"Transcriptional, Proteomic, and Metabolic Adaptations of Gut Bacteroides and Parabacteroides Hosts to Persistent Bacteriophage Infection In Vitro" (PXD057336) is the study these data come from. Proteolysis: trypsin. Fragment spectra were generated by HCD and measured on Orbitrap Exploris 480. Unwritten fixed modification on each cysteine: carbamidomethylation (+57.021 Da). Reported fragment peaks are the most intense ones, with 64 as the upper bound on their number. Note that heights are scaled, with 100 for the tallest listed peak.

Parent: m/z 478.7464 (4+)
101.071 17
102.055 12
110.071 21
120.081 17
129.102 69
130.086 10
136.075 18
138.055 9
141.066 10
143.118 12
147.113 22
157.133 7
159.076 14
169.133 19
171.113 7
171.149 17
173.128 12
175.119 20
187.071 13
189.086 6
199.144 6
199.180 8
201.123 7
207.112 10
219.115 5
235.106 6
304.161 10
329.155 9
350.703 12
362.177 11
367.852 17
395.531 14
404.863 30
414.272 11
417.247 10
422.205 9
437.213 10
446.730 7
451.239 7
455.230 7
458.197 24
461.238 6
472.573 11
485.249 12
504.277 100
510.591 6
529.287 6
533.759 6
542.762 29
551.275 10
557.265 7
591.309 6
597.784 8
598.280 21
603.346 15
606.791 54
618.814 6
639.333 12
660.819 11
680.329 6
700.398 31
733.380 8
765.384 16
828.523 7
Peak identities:
175.12: y1
304.16: y2
417.25: y3
504.28: y4
603.35: y5
700.40: y6
350.70: y6++
329.16: b3
458.20: b4
557.27: b5
485.25: b8++
542.76: b9++
362.18: b9+++
606.79: b10++
404.86: b10+++
437.21: b11+++
533.76: b9-H2O++
597.78: b10-H2O++
598.28: b10-NH3++
173.13: SI-CO internal
201.12: SI internal
101.07: imm Q
102.06: imm E
110.07: imm H
120.08: imm F
Sequences that fit:
- RGDEVKFHDQPVSIER 99%
Calculated mass: 1910.9599 Da
Precursor mass error: -1.8 ppm
Intensity explained: 53%
Cleavages seen: 11 of 15
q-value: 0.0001
Precursor neutral mass: 1910.956 Da
Residues whose order the peaks leave open: R1-D3, K6-H8